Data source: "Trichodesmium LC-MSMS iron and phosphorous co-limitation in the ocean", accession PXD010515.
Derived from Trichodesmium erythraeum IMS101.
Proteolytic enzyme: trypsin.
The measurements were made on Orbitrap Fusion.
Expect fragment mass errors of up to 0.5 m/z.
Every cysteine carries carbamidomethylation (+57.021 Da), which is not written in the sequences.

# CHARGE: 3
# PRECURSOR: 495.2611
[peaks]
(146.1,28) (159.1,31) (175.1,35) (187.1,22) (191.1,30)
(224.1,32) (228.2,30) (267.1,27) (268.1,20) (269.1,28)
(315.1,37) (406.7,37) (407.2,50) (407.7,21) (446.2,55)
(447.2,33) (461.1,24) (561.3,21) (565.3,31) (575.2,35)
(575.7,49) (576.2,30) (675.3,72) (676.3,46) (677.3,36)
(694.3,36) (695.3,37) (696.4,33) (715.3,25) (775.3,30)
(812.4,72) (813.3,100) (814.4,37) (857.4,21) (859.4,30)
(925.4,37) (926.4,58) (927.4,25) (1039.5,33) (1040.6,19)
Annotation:
  175.1 y1+ +R
  446.2 y4+ +ALS
  561.3 y5+ +D
  675.3 y6+ +N
  812.4 y7+ +H
  407.2 y7++
  925.4 y8+ +L
  191.1 a2+
Best hit: MSVQLLHNDALSR
Probability correct: 0.99
Theoretical neutral mass: 1482.7613 Da
Error: +0.1 ppm
Intensity explained: 26%
Cleavages seen: 6 of 12
Protein: Glycogen synthase (glgA, Q113E3)
Protein positions: 330-342
Observed mass: 1482.761 Da